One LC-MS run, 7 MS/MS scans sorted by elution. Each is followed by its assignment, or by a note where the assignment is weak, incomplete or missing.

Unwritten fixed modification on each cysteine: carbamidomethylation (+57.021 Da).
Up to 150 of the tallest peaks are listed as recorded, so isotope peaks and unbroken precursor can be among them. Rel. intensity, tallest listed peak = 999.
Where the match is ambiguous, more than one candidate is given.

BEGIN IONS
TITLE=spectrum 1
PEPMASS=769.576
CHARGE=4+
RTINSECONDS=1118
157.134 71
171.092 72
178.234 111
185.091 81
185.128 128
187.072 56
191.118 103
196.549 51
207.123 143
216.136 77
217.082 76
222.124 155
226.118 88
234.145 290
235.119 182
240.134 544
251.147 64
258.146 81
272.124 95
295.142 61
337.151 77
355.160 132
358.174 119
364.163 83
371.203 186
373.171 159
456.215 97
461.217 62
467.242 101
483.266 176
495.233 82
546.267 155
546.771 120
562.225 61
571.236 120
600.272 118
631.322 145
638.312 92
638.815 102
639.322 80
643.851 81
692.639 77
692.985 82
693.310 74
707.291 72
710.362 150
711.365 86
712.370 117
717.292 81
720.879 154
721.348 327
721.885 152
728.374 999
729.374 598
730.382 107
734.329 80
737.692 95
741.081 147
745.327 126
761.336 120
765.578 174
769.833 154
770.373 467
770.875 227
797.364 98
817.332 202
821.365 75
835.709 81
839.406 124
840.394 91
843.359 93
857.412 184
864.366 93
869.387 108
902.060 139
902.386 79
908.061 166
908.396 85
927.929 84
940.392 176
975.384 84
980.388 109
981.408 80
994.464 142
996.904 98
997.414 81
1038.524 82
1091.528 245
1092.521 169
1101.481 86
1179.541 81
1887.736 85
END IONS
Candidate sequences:
1. EKDTDSTGS[Phospho]PDRDGMQPSPHEPPYHSK (65%)
2. EKDTDS[Phospho]TGSPDRDGMQPSPHEPPYHSK (10%)
3. EKDTDST[Phospho]GSPDRDGMQPSPHEPPYHSK (5%)
Peaks accounted for, taking the likeliest candidate:
| m/z | ion |
|---|---|
| 234.145 | y2 |
| 371.203 | y3 |
| 631.322 | y5 |
| 728.374 | y6 |
| 857.412 | y7 |
| 994.464 | y8 |
| 1091.528 | y9 |
| 546.267 | y9++ |
| 638.312 | y11++ |
| 258.146 | b2 |
| 373.171 | b3 |
| 216.136 | y2-H2O |
| 710.362 | y6-H2O |
| 839.406 | y7-H2O |
| 840.394 | y7-NH3 |
| 240.134 | b2-H2O |
| 355.160 | b3-H2O |
| 456.215 | b4-H2O |
| 571.236 | b5-H2O |
| 817.332 | b8-NH3 |
| 185.091 | PS internal |
| 207.123 | PH-CO internal |
| 217.082 | DT internal |
| 226.118 | QP internal |
| 235.119 | PH internal |
| 358.174 | PPY internal |
| 364.163 | PHE internal |
| 461.217 | PHEP internal |
| 495.233 | PPYH internal |
| 546.771 | y9++ 13C |
| 638.815 | y11++ 13C |
| 639.322 | y11++ 13C2 |
| 711.365 | y6-H2O 13C |
| 729.374 | y6 13C |
| 730.382 | y6 13C2 |

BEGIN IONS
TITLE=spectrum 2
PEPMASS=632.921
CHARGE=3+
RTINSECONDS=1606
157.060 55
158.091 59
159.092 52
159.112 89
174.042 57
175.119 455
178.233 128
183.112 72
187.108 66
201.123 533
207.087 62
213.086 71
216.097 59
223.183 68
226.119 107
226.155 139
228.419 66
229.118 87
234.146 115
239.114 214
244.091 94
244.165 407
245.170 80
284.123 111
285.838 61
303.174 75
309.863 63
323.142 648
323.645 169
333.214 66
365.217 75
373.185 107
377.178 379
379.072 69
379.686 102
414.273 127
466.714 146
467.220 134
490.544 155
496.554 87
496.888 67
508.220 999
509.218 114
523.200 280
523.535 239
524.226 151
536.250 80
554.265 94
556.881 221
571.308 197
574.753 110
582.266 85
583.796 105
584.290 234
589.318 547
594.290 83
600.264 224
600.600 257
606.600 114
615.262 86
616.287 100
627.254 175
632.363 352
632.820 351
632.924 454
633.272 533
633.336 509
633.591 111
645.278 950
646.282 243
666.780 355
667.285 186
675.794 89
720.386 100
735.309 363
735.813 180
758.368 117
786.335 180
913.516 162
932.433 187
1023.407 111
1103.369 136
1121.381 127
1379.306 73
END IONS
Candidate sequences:
1. DLTHS[Phospho]DSESSLHMSDR (90%)
2. DLTHSDS[Phospho]ESSLHMSDR (5%)
Modifications: phosphorylation on S5
Peaks accounted for, taking the likeliest candidate:
| m/z | ion |
|---|---|
| 175.119 | y1 |
| 377.178 | y3 |
| 508.220 | y4 |
| 645.278 | y5 |
| 323.142 | y5++ |
| 758.368 | y6 |
| 379.686 | y6++ |
| 932.433 | y8 |
| 466.714 | y8++ |
| 574.753 | y10++ |
| 523.200 | y13+++ |
| 556.881 | y14+++ |
| 229.118 | b2 |
| 158.091 | y1-NH3 |
| 666.780 | y12-H3PO4++ |
| 735.309 | y13-H3PO4++ |
| 536.250 | b5-H3PO4 |
| 1121.381 | b10-H2O |
| 201.123 | a2 |
| 600.264 | prec-H3PO4+++ |
| 627.254 | prec-NH3+++ |
| 632.924 | prec+++ |
| 239.114 | TH internal |
| 323.645 | y5++ 13C |
| 509.218 | y4 13C |
| 523.535 | y13+++ 13C |
| 600.600 | prec-H3PO4+++ 13C |
| 646.282 | y5 13C |
| 667.285 | y12-H3PO4++ 13C |
| 735.813 | y13-H3PO4++ 13C |

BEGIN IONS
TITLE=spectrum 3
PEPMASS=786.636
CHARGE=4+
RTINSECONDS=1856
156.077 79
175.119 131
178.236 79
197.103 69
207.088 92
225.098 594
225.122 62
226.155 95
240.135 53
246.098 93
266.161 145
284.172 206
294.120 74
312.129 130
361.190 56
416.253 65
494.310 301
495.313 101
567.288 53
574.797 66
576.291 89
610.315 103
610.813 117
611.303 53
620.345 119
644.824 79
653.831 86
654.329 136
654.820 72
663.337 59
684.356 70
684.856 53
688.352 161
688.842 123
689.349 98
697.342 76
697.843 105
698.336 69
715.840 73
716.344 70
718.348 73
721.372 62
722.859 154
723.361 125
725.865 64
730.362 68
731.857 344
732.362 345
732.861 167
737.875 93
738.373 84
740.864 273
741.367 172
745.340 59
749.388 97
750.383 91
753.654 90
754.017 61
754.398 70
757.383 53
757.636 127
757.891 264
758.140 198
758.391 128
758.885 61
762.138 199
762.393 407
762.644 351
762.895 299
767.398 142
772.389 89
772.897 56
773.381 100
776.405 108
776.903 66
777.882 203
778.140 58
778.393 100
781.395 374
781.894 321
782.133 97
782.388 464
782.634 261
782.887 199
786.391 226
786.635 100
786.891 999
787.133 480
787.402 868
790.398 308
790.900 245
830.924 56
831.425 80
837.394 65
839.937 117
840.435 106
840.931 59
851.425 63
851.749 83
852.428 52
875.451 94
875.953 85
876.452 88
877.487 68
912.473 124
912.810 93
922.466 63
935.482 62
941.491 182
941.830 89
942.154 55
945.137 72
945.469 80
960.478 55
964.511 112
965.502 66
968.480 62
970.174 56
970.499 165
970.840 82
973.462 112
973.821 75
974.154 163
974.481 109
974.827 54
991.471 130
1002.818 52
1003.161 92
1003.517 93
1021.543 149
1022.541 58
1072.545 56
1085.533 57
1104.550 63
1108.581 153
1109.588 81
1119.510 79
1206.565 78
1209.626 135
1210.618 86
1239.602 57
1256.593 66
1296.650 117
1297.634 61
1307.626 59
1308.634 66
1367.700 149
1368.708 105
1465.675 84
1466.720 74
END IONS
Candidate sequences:
1. HSSPVGRPSVGSASSSVVASTSGSKEGS[Phospho]PLHK (90%)
2. HSSPVGRPSVGSASSSVVASTSGS[Phospho]KEGSPLHK (5%)
Modifications: phosphorylation on S28
Peaks accounted for, taking the likeliest candidate:
| m/z | ion |
|---|---|
| 284.172 | y2 |
| 494.310 | y4 |
| 1119.510 | y10 |
| 1206.565 | y11 |
| 1465.675 | y14 |
| 973.821 | y30+++ |
| 1002.818 | y31+++ |
| 225.098 | b2 |
| 312.129 | b3 |
| 721.372 | b7 |
| 361.190 | b7++ |
| 574.797 | b12++ |
| 610.315 | b13++ |
| 653.831 | b14++ |
| 697.342 | b15++ |
| 740.864 | b16++ |
| 790.398 | b17++ |
| 839.937 | b18++ |
| 875.451 | b19++ |
| 266.161 | y2-H2O |
| 620.345 | y6-H3PO4 |
| 749.388 | y7-H3PO4 |
| 877.487 | y8-H3PO4 |
| 964.511 | y9-H3PO4 |
| 1021.543 | y10-H3PO4 |
| 1108.581 | y11-H3PO4 |
| 1209.626 | y12-H3PO4 |
| 1296.650 | y13-H3PO4 |
| 1367.700 | y14-H3PO4 |
| 684.356 | y14-H3PO4++ |
| 207.088 | b2-H2O |
| 294.120 | b3-H2O |
| 644.824 | b14-H2O++ |
| 688.352 | b15-H2O++ |
| 688.842 | b15-NH3++ |
| 731.857 | b16-H2O++ |
| 732.362 | b16-NH3++ |
| 781.395 | b17-H2O++ |
| 830.924 | b18-H2O++ |
| 831.425 | b18-NH3++ |
| 960.478 | b21-H2O++ |
| 197.103 | a2 |
| 762.138 | prec-H3PO4++++ |
| 782.133 | prec-H2O++++ |
| 782.388 | prec-NH3++++ |
| 786.635 | prec++++ |
| 495.313 | y4 13C |
| 610.813 | b13++ 13C |
| 654.329 | b14++ 13C |
| 684.856 | y14-H3PO4++ 13C |
| 689.349 | b15-NH3++ 13C |
| 697.843 | b15++ 13C |
| 732.861 | b16-NH3++ 13C |
| 741.367 | b16++ 13C |
| 762.393 | prec-H3PO4++++ 13C |
| 762.644 | prec-H3PO4++++ 13C2 |
| 762.895 | prec-H3PO4++++ 13C3 |
| 781.894 | b17-H2O++ 13C |
| 782.634 | prec-NH3++++ 13C |
| 782.887 | prec-NH3++++ 13C2 |
| 790.900 | b17++ 13C |
| 840.435 | b18++ 13C |
| 840.931 | b18++ 13C2 |
| 875.953 | b19++ 13C |
| 876.452 | b19++ 13C2 |
| 974.154 | y30+++ 13C |
| 974.481 | y30+++ 13C2 |
| 1003.161 | y31+++ 13C |
| 1022.541 | y10-H3PO4 13C |
| 1109.588 | y11-H3PO4 13C |
| 1368.708 | y14-H3PO4 13C |

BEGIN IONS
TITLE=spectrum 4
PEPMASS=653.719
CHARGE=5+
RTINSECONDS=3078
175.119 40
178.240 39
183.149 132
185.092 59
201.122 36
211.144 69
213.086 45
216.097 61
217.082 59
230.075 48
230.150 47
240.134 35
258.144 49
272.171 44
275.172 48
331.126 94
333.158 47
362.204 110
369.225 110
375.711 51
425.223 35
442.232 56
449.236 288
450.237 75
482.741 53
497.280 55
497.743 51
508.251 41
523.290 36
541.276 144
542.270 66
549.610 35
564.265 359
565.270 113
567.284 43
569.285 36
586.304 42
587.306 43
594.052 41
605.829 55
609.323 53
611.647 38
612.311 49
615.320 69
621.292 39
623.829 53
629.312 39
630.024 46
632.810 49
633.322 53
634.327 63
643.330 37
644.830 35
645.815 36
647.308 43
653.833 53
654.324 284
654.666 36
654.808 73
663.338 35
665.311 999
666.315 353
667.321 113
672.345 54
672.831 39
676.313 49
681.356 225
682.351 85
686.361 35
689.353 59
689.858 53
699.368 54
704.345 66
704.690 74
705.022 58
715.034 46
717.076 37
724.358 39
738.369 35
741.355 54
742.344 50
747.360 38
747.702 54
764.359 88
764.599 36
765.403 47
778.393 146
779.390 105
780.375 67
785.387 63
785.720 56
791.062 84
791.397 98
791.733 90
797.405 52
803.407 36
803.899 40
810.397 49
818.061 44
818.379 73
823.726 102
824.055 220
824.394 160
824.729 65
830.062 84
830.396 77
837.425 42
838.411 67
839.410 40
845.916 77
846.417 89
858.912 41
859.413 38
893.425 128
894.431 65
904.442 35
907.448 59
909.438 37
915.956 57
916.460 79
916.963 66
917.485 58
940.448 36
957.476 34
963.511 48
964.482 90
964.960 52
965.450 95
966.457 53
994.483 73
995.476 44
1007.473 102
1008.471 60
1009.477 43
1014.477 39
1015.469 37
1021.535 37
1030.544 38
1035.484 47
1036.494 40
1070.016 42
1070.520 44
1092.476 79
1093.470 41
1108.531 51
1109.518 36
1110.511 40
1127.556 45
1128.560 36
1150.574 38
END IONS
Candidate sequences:
1. ETTKVGT[Phospho]PTDIHSEKELPITNDITDSSQK (60%)
2. ET[Phospho]TKVGTPTDIHSEKELPITNDITDSSQK (5%)
3. ETT[Phospho]KVGTPTDIHSEKELPITNDITDSSQK (5%)
4. ETTKVGTPTDIHS[Phospho]EKELPITNDITDSSQK (5%)
Peaks accounted for, taking the likeliest candidate:
| m/z | ion |
|---|---|
| 275.172 | y2 |
| 362.204 | y3 |
| 449.236 | y4 |
| 564.265 | y5 |
| 665.311 | y6 |
| 333.158 | y6++ |
| 778.393 | y7 |
| 893.425 | y8 |
| 1007.473 | y9 |
| 1108.531 | y10 |
| 791.062 | y21+++ |
| 258.144 | y2-NH3 |
| 647.308 | y6-H2O |
| 213.086 | b2-H2O |
| 442.232 | b4-H2O |
| 699.368 | b7-H3PO4 |
| 1092.476 | b10-H2O |
| 803.899 | b15-H3PO4++ |
| 964.960 | b17-H2O++ |
| 965.450 | b17-NH3++ |
| 1070.016 | b19-H2O++ |
| 331.126 | TND internal |
| 450.237 | y4 13C |
| 565.270 | y5 13C |
| 666.315 | y6 13C |
| 667.321 | y6 13C2 |
| 779.390 | y7 13C |
| 791.397 | y21+++ 13C |
| 791.733 | y21+++ 13C2 |
| 894.431 | y8 13C |
| 1008.471 | y9 13C |
| 1009.477 | y9 13C2 |
| 1070.520 | b19-H2O++ 13C |
| 1093.470 | b10-H2O 13C |

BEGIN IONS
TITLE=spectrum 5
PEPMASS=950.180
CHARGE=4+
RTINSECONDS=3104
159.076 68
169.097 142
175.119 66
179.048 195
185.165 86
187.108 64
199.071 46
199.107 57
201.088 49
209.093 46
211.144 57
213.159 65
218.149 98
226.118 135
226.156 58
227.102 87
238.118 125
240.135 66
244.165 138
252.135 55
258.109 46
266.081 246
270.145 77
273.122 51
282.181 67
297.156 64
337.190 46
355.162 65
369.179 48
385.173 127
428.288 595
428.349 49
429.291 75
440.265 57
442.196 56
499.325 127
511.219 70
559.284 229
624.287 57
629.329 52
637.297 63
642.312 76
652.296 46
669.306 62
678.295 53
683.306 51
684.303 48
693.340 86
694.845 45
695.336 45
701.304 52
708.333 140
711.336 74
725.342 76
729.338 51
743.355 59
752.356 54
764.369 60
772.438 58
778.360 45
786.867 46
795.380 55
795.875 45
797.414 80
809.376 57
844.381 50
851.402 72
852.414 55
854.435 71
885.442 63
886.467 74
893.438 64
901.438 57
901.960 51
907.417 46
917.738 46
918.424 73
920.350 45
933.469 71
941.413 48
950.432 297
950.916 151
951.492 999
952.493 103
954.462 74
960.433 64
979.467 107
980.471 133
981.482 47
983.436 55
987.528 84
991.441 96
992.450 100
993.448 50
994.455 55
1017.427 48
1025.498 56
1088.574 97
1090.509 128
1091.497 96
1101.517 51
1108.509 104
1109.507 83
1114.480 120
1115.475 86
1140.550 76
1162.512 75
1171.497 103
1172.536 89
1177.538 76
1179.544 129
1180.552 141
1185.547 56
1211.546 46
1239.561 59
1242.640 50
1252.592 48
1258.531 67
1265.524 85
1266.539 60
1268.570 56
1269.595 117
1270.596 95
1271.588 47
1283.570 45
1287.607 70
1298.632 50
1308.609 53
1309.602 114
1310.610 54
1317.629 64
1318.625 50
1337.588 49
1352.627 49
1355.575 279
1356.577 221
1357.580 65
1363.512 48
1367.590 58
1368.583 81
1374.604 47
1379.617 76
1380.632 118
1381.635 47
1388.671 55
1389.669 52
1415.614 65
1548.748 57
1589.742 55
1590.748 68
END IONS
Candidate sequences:
1. SATPATDGSATPATDGSVTPATDGSITPATDGSVT[Phospho]PATDR (55%)
2. SATPATDGSATPATDGSVTPATDGSITPATDGS[Phospho]VTPATDR (5%)
Peaks accounted for, taking the likeliest candidate:
| m/z | ion |
|---|---|
| 175.119 | y1 |
| 559.284 | y5 |
| 983.436 | y9 |
| 1367.590 | y13 |
| 159.076 | b2 |
| 701.304 | b8 |
| 960.433 | b11 |
| 273.122 | y2-NH3 |
| 642.312 | y6-H3PO4 |
| 885.442 | y9-H3PO4 |
| 1101.517 | y11-H3PO4 |
| 1172.536 | y12-H3PO4 |
| 1269.595 | y13-H3PO4 |
| 683.306 | b8-H2O |
| 1211.546 | b14-H2O |
| 1270.596 | y13-H3PO4 13C |
| 1368.583 | y13 13C |

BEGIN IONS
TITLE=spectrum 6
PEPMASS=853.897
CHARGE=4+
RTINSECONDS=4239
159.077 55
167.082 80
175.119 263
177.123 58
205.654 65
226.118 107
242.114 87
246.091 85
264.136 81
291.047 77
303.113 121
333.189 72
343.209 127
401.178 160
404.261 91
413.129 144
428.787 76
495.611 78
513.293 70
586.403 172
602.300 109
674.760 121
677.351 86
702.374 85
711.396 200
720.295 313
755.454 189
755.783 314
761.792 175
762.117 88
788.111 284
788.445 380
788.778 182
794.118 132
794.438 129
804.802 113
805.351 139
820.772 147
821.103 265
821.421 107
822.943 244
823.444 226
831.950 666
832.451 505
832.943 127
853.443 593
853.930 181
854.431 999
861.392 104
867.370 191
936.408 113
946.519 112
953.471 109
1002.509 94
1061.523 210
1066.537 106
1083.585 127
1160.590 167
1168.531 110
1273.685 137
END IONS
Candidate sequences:
1. REDGFDFSNEADSSIPGS[Phospho]PIQHGSTDLGIKR (30%)
2. REDGFDFS[Phospho]NEADSSIPGSPIQHGSTDLGIKR (25%)
3. REDGFDFSNEADS[Phospho]SIPGSPIQHGSTDLGIKR (20%)
4. REDGFDFSNEADSS[Phospho]IPGSPIQHGSTDLGIKR (15%)
Peaks accounted for, taking the likeliest candidate:
| m/z | ion |
|---|---|
| 175.119 | y1 |
| 586.403 | y5 |
| 1083.585 | y10 |
| 711.396 | y13++ |
| 401.178 | b3 |
| 720.295 | b6 |
| 867.370 | b7 |
| 822.943 | y16-H3PO4++ |
| 823.444 | y16-H3PO4++ 13C |

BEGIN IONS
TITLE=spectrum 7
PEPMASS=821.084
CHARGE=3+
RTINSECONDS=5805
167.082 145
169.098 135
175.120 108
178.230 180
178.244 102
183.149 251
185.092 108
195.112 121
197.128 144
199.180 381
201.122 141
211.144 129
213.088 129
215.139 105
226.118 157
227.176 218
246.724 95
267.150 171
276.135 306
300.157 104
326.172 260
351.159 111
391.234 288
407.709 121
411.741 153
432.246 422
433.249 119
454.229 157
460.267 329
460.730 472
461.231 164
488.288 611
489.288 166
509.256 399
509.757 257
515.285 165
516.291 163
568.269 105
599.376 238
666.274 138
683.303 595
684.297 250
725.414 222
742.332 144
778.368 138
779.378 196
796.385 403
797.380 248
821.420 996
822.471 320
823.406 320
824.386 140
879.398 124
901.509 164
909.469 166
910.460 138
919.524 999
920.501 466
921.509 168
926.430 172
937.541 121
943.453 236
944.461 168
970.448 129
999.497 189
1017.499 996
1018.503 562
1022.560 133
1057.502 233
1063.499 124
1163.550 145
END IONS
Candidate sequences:
1. LLPIDGANDLFFQPPPLT[Phospho]PTSK (90%)
Modifications: phosphorylation on T18
Peaks accounted for:
| m/z | ion |
|---|---|
| 432.246 | y4 |
| 823.406 | y7 |
| 460.730 | y8++ |
| 1017.499 | y9 |
| 509.256 | y9++ |
| 227.176 | b2 |
| 909.469 | b9 |
| 1022.560 | b10 |
| 515.285 | y5-H3PO4 |
| 725.414 | y7-H3PO4 |
| 411.741 | y8-H3PO4++ |
| 919.524 | y9-H3PO4 |
| 999.497 | y9-H2O |
| 460.267 | y9-H3PO4++ |
| 199.180 | a2 |
| 326.172 | PID internal |
| 454.229 | PIDGA internal |
| 433.249 | y4 13C |
| 461.231 | y8++ 13C |
| 509.757 | y9++ 13C |
| 1018.503 | y9 13C |

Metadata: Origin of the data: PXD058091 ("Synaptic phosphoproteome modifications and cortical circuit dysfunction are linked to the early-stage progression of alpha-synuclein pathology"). The analysed material came from Mus musculus. Sample conditions: strain: C57; material: sensorimotor cortex homogenate; treatment: alpha-synuclein preformed fibrils; time: 3 months post-injection; extract: phosphopeptide enrichment (PolyMAC). Peptides were produced with trypsin as the protease. Setup: Orbitrap Fusion Lumos, HCD.